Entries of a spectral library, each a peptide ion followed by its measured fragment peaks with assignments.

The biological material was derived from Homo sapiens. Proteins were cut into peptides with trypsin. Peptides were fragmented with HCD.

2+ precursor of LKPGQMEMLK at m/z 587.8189
-----
110.0712=17
120.0807=32
127.0865=15
129.1023=999 y1-H2O
130.0863=47 y1-NH3
147.1129=84 y1
155.0818=13
156.0770=55
175.1191=109
197.1652=24
201.1238=20
213.0874=15
215.1389=20
225.1595=35 b2-NH3
227.1028=15
227.1142=21
229.1182=26
242.1864=74 b2
246.1561=60
248.1613=19
255.1455=18
260.1969=41 y2
261.0902=25
283.1402=138 PGQ internal
290.1461=47
361.1843=13
386.1872=18
391.2363=37 y3
392.1299=22 MEM internal
394.1729=18
414.1808=51 PGQM internal
458.7177=13 y8-NH3^2
460.2521=15
467.2299=164 y8^2
497.2167=28
505.2171=16 MEML internal
515.2293=20
520.2799=52 y4
525.2123=28
526.1970=25
530.1746=19
531.2773=31 y9^2
543.2230=125 PGQME internal
569.2698=18
570.2527=28
590.2991=16
598.2657=38
611.2874=13
651.3196=55 y5
657.2388=16
674.2635=124 PGQMEM internal
676.3251=38
743.2545=15
755.4066=16
759.3539=37
762.3547=18 y6-NH3
770.3198=15
779.3821=29 y6
787.3480=77
805.3572=18
819.3730=13 y7-NH3
836.4005=159 y7
915.4448=26 b8
933.4533=515 y8
-----
Conf.: 99%

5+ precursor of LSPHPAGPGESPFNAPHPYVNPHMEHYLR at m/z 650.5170
-----
235.1189=999 PH internal
359.1716=156 PFN internal
415.6948=134 y6-H2O^2
430.2077=164 PFNA internal
435.2363=169 b4
460.2285=126 PHPAG internal
493.2411=112 y7^2
509.2353=176 PAGPGE internal
519.2545=149 y12^3
541.7644=232 y8^2
555.5233=375
555.7698=667
577.2762=102
577.7795=111
588.3293=175 y4
596.2695=114
597.2853=143 y14^3
648.3118=147 y10^2
658.9879=122 y16^3
659.3138=247
660.3436=339 b7
699.8333=104
700.0890=164
700.3315=178 y5-NH3
704.3343=119
704.5878=224
704.8336=263
708.0057=320 y17^3
717.3640=194 y5
734.0942=101
734.3466=119
734.5852=166
739.0966=209
740.3572=960 y18^3
743.3495=224
754.3704=113
758.6118=105
763.1149=120
763.3652=297
769.3678=408 y19^3
778.3762=675 y12^2
790.3901=142
806.9347=185
812.3757=114 y20^3
814.4194=191 b9
830.3771=180
831.3810=208 y21^3
848.4091=390 y6
883.0853=129
895.4373=425 y14^2
895.9355=557 b18^2
931.4512=103
933.1075=127
938.7817=262 y25^3
943.4603=301 b10
987.9755=158 y16^2
1013.4902=111
1030.4972=246 b11
1082.5181=185 y8
1110.0341=111 y18^2
1110.5338=221 y18^2+i
1154.0551=113
1196.5630=107 y9
1555.7367=150 y12
-----
Conf.: 99%

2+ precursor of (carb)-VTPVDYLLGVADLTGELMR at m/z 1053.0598
-----
115.0867=65 a1
120.0808=127
129.1022=64
136.0759=89 immonium Y
143.0815=84 b1
147.1125=39
169.1334=120 PV-CO internal
175.1190=175 y1
197.1286=95 PV internal
201.1227=58
242.1501=41
306.1589=55 y2
312.1551=707 PVD internal
325.1873=41
329.1816=40
343.1736=42
392.1816=71 DYL internal
413.2020=135 TPVD internal
419.2438=148 y3
440.2499=42 b4
447.2228=150
471.2337=60
475.2177=347 PVDY internal
537.2643=59 b5-H2O
548.2805=74 y4
555.2760=194 b5
558.2551=50
560.3112=88
576.2665=109
588.3023=247 PVDYL internal
605.3079=216 y5
667.3561=77
671.3392=81
673.3853=47
689.3466=123
700.3324=46 b6-H2O
701.3953=100
706.3550=167 y6
718.3387=379 b6
758.4103=98
784.4251=44
802.4248=63
819.4411=270 y7
831.4235=198 b7
841.4381=58
857.4647=57
859.4656=68
930.4993=45
931.4845=44 y17^2
934.4658=342 y8
944.4975=55
958.5271=46
1001.5184=46
1002.5103=54
1005.5020=761 y9
1104.5691=290 y10
1144.5637=47 y11-NH3
1161.5940=999 y11
1274.6777=373 y12
1387.7643=155 y13
1388.7506=108
1550.7710=44
1551.7974=42
1665.8173=59
-----
Conf.: 90%

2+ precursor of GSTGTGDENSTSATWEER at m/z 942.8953
-----
143.0815=108
159.0762=219 TG internal
175.1189=430 y1
182.3658=71
198.0871=175
200.1032=70
204.2879=70
210.0870=94
228.0975=244 b3-H2O
242.1140=95 TGT-H2O internal
260.1241=73 TGT internal
267.1084=159
274.1030=72 TGD internal
285.1195=278 b4-H2O
304.1613=713 y2
313.1142=109 ENS-H2O internal
331.1245=106 ENS internal
350.1455=131
386.1659=215 b5-H2O
396.1500=133
396.7138=71
404.1774=131 b5
414.1602=244
432.1708=105 ENST internal
433.2046=375 y3
440.2130=72
442.1565=132
459.1862=74
527.0839=69
530.2234=82
540.2008=94
558.2149=116 b7-H2O
577.2047=83
619.2808=649 y4
720.3297=640 y5
779.3043=101
791.3650=453 y6
878.3991=778 y7
927.5453=69
930.6292=104
979.4462=717 y8
1048.4463=99
1062.8080=72
1066.4799=837 y9
1162.5028=110 y10-H2O
1163.4857=196 y10-NH3
1174.1826=70
1180.5226=999 y10
1264.8657=75
1291.5360=138
1292.5295=156 y11-NH3
1309.5645=704 y11
1320.4989=92
1362.3802=93
1407.5441=101
1424.5907=362 y12
1425.5660=151
1463.5820=111
1481.6149=684 y13
1550.9155=68
1582.6320=210
1621.6237=113
1639.6483=197
1793.4846=71
-----
Conf.: 99%

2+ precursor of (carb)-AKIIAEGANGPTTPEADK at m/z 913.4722
-----
110.0714=93
127.0867=435
129.1023=165 y1-H2O
130.0863=49 y1-NH3
136.0755=32
147.1129=87 y1
159.0764=49
175.1190=109
185.1282=38 IA internal
199.1074=43 PT internal
199.1807=56 II-CO internal
200.1031=105
200.1394=89
201.0871=37 AE internal
201.1233=32
204.1340=64
226.1186=276 b2-NH3
227.1031=42 PE internal
227.1753=40 II internal
242.1501=41
243.1451=999 b2
251.1029=51
262.1396=59 y2
268.1657=42
282.1455=35
285.1921=53
298.1396=82 PEA internal
298.2126=41 IIA internal
311.2075=44
312.1656=33
313.1874=103
328.2343=55 a3
333.1772=132 y3
339.2026=185 b3-NH3
356.2293=490 b3
357.1767=56 GPTT internal
382.2454=37
410.2407=42
413.1665=142 PEAD internal
418.1717=32
427.2679=34
429.0889=73
444.2930=35
462.2188=48 y4
469.3129=47 b4
534.2568=33
541.2618=56 y5-H2O
559.2722=800 y5
660.3198=152 y6
741.4261=38
781.3428=33
849.4314=54
850.4690=135
858.4221=163 y8
870.4318=53
896.4524=34
915.4416=177 y9
1029.4851=100 y10
1100.5251=39 y11
1157.5428=138 y12
1286.5869=57 y13
1357.6305=45 y14
1358.6282=49 y14+i
1470.7065=34 y15
-----
Conf.: 99%